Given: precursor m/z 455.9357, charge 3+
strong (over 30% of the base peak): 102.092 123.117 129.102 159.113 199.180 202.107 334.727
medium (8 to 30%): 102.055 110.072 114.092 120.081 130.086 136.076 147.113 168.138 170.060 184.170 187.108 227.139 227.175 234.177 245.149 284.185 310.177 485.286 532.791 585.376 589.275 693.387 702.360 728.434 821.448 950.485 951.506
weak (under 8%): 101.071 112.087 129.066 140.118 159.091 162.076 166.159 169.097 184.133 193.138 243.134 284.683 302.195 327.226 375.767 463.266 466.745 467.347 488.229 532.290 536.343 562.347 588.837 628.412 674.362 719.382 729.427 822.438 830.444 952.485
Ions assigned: y1 = 147.113, y2 = 310.177, y4 = 536.343, b4 = 488.229, b5 = 589.275, b6 = 702.360, y1-H2O = 129.102, y1-NH3 = 130.086, b8-H2O++ = 463.266, a6 = 674.362, imm E = 102.055, imm R-NH3 = 112.087, imm Y = 136.076
Peptide: RAMETLKILYK (fairly high)
Modified residues: none
Formula: C62H108N16O16S
Calculated mass: 1364.7850 Da
Mass error: +0.2 ppm
Intensity explained: 22%
Cleavages seen: 6 of 10
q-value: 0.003
Protein's organism: Homo sapiens
Residues whose order the peaks leave open: R1-E4

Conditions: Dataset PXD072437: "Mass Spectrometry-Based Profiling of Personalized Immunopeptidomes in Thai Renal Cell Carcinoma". The sample material stems from Homo sapiens. The sample: material: kidney tumour tissue; clinical group: renal cell carcinoma; extract: HLA class I immunopeptides (W6/32 immunoprecipitation); fraction: 4. Take into account that no protease digestion was applied to these peptides. The instrument was Q Exactive HF.